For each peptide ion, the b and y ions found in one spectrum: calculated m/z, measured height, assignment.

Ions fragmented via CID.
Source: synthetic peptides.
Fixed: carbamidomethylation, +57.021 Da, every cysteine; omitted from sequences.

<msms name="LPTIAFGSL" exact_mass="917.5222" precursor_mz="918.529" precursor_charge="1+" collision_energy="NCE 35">
<mzs>805.45 787.43 708.39 700.40 643.38 607.34 496.31 494.26 425.28 423.22 312.19 276.16</mzs>
<intensities>39 70 11 50 100 24 73 26 26 14 23 4</intensities>
<ion>"y8" "b8" "y7" "b7" "b6" "y6" "b5" "y5" "b4" "y4" "b3" "y3"</ion>
</msms>

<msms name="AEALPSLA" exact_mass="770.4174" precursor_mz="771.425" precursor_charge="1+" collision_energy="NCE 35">
<mzs>700.39 682.38 571.34 569.29 500.31 482.26 387.22 385.21 272.12</mzs>
<intensities>1 83 4 9 7 4 100 4 1</intensities>
<ion>"y7" "b7" "y6" "b6" "y5" "b5" "y4" "b4" "b3"</ion>
</msms>

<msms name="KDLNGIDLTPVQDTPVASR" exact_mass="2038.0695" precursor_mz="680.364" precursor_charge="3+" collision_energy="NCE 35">
<mzs>1166.64 1069.56 972.51 970.52 955.99 932.99 889.47 873.44 869.47 853.95 841.94 784.92 756.39 745.38 705.37 699.86 647.85 642.35 641.36 630.36 585.81 583.82 535.29 534.29 529.31 486.76 485.76 471.26 437.22 435.24 432.26 357.21 333.19 315.68 265.16 262.15</mzs>
<intensities>9 21 10 79 8 4 4 31 10 3 3 3 42 31 9 6 26 5 13 21 12 15 100 6 40 2 12 5 11 2 1 1 4 2 4 2</intensities>
<ion>"b11" "y10" "y9" "b9" "y18(2+)" "b18(2+)" "b17(2+)" "y8" "b8" "b16(2+)" "y16(2+)" "y15(2+)" "b7" "y7" "b13(2+)" "y13(2+)" "b12(2+)" "y12(2+)" "b6" "y6" "y11(2+)" "b11(2+)" "y10(2+)" "b10(2+)" "y5" "y9(2+)" "b9(2+)" "b4" "y8(2+)" "b8(2+)" "y4" "b3" "y3" "y6(2+)" "y5(2+)" "y2"</ion>
</msms>

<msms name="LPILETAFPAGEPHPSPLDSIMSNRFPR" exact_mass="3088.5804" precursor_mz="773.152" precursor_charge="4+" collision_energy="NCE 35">
<mzs>1262.62 1239.66 1222.60 1176.58 1107.57 1103.05 1054.52 1053.60 1035.53 1020.54 1019.00 992.84 992.01 990.49 982.56 972.50 960.49 940.15 925.97 922.79 907.46 891.12 885.51 877.96 877.44 842.08 829.43 808.91 785.92 784.72 760.39 738.44 737.39 735.70 716.87 703.35 679.67 668.35 667.40 660.66 617.65 611.80 566.35 554.29 539.61 454.23 437.31 324.23</mzs>
<intensities>1 5 1 4 2 42 8 3 2 1 7 5 2 4 3 2 27 2 43 17 4 2 70 3 4 58 1 56 4 45 5 13 30 100 16 4 5 3 9 4 21 2 8 16 2 2 4 8</intensities>
<ion>"y23(2+)" "b12" "y10" "y21(2+)" "y9" "y20(2+)" "y19(2+)" "b10" "b20(2+)" "y8" "y18(2+)" "y27(3+)" "b19(2+)" "y17(2+)" "b9" "b27(3+)" "y26(3+)" "b26(3+)" "y16(2+)" "y25(3+)" "y7" "b25(3+)" "b8" "b17(2+)" "y15(2+)" "y23(3+)" "b16(2+)" "y14(2+)" "b15(2+)" "y21(3+)" "y13(2+)" "b7" "b14(2+)" "y20(3+)" "y12(2+)" "y19(3+)" "y18(3+)" "y11(2+)" "b6" "y17(3+)" "y16(3+)" "y10(2+)" "b5" "y9(2+)" "y14(3+)" "y7(2+)" "b4" "b3"</ion>
</msms>

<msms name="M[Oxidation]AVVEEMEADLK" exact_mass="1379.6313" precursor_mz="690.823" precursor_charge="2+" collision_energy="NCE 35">
<mzs>1234.53 1233.60 1162.57 1121.45 1063.50 1006.42 964.43 935.38 835.39 806.34 706.34 675.30 581.79 575.30 546.26 532.25 482.72 446.26 418.20 417.22 375.22 353.68 318.15 260.20 219.08</mzs>
<intensities>7 6 25 8 100 7 58 12 23 7 13 5 2 10 8 2 2 8 4 11 6 2 45 5 9</intensities>
<ion>"b11" "y11" "y10" "b10" "y9" "b9" "y8" "b8" "y7" "b7" "y6" "b6" "y10(2+)" "y5" "b5" "y9(2+)" "y8(2+)" "y4" "y7(2+)" "b4" "y3" "y6(2+)" "b3" "y2" "b2"</ion>
</msms>

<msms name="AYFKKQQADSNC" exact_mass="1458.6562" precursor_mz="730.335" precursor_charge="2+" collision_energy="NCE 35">
<mzs>1281.62 1167.58 1080.55 965.52 950.40 894.48 694.82 694.25 641.31 638.37 613.29 584.29 566.19 539.75 495.15 483.26 382.18 380.12 235.11</mzs>
<intensities>11 20 97 28 48 34 60 71 100 26 62 26 22 11 18 9 8 29 5</intensities>
<ion>"b11" "b10" "b9" "b8" "y8" "b7" "y11(2+)" "y6" "b11(2+)" "b5" "y10(2+)" "b10(2+)" "y5" "y9(2+)" "y4" "b8(2+)" "b3" "y3" "b2"</ion>
</msms>

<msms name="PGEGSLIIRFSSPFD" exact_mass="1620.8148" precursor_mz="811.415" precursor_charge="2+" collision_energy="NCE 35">
<mzs>1524.77 1467.75 1338.71 1281.68 1244.66 1194.65 1157.63 1081.57 1070.60 968.48 923.53 855.40 767.43 744.90 734.38 699.30 671.36 669.86 654.35 641.35 622.84 597.83 579.32 552.23 541.26 535.80 484.75 465.20 462.27 428.18 378.17 341.15 284.12 281.11</mzs>
<intensities>4 2 15 9 87 13 49 53 23 83 53 68 100 87 23 34 23 13 32 9 17 4 9 11 15 11 6 30 6 11 53 17 11 9</intensities>
<ion>"y14" "y13" "y12" "y11" "b12" "y10" "b11" "y9" "b10" "y8" "b9" "y7" "b8" "b14(2+)" "y13(2+)" "y6" "b13(2+)" "y12(2+)" "b7" "y11(2+)" "b12(2+)" "y10(2+)" "b11(2+)" "y5" "b6" "b10(2+)" "y8(2+)" "y4" "b9(2+)" "b5" "y3" "b4" "b3" "y2"</ion>
</msms>

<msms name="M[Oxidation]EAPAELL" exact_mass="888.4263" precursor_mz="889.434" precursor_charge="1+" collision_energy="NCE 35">
<mzs>758.34 645.25 613.36 542.32 516.21 445.18 374.23 348.12 277.09</mzs>
<intensities>100 38 23 85 8 4 2 8 1</intensities>
<ion>"b7" "b6" "y6" "y5" "b5" "b4" "y3" "b3" "b2"</ion>
</msms>

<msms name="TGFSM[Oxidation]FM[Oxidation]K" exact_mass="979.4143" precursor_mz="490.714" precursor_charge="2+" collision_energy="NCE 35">
<mzs>879.37 834.32 822.35 687.28 675.28 588.25 540.21 441.22 440.19 411.68 393.18 306.14 294.15 159.08 147.11</mzs>
<intensities>9 11 43 3 92 14 3 11 14 100 4 18 5 8 3</intensities>
<ion>"y7" "b7" "y6" "b6" "y5" "y4" "b5" "y3" "y7(2+)" "y6(2+)" "b4" "b3" "y2" "b2" "y1"</ion>
</msms>

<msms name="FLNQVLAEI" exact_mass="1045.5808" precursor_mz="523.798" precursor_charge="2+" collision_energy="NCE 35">
<mzs>915.49 786.45 715.41 672.39 602.33 544.33 503.26 445.27 375.20 332.18 261.14</mzs>
<intensities>100 71 100 14 71 14 21 79 7 64 50</intensities>
<ion>"b8" "b7" "b6" "y6" "b5" "y5" "b4" "y4" "b3" "y3" "y2"</ion>
</msms>